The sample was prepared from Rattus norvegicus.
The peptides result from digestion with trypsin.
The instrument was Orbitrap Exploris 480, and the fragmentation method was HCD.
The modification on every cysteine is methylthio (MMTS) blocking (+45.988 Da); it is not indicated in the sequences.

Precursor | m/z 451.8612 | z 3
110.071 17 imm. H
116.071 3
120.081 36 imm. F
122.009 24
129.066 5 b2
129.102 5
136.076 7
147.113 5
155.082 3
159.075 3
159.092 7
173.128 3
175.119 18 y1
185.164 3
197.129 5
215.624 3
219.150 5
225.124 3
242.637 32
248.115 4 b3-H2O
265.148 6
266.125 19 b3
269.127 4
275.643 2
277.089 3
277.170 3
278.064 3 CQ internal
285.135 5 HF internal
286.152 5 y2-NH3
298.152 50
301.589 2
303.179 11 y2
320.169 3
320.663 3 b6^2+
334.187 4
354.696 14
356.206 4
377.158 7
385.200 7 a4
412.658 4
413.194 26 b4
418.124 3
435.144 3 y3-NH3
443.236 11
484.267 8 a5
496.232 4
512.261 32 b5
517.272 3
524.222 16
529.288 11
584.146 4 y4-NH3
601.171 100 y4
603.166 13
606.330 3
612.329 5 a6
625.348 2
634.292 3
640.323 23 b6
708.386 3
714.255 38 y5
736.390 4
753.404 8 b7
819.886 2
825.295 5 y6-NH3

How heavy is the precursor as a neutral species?
1352.562 Da. Working: subtract the proton mass 1.00728 from the m/z, then multiply by 3.

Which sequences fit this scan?
#1 GAHFVQLCCQR (confidence 99%)

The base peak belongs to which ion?
Peak m/z 601.171 -> y4: the last 4 residues (CCQR), charge 1+.